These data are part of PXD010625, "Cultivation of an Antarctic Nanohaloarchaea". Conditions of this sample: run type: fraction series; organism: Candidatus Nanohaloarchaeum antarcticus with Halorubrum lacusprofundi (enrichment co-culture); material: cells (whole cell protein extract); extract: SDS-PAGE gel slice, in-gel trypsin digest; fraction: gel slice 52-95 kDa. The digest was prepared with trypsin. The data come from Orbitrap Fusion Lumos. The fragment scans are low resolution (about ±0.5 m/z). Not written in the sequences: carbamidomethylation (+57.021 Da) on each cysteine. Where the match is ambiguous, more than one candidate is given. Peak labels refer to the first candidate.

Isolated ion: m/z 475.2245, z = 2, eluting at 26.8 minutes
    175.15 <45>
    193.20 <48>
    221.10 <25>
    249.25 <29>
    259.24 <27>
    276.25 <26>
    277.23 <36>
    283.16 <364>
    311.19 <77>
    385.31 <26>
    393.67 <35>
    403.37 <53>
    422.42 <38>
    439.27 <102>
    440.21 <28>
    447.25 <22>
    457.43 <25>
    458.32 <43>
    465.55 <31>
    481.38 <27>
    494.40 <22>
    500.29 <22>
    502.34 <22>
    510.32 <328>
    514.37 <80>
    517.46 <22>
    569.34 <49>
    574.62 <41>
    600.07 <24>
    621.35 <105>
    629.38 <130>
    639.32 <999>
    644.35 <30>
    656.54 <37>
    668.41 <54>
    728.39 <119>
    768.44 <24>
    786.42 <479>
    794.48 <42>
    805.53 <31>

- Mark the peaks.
  175.15 -> y1; 276.25 -> y2; 439.27 -> y3; 510.32 -> y4; 639.32 -> y5; 786.42 -> y6; 311.19 -> b2; 440.21 -> b3; 259.24 -> y2-17; 621.35 -> y5-18; 768.44 -> y6-18; 283.16 -> a2

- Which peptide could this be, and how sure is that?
  YFEAYTR 0.99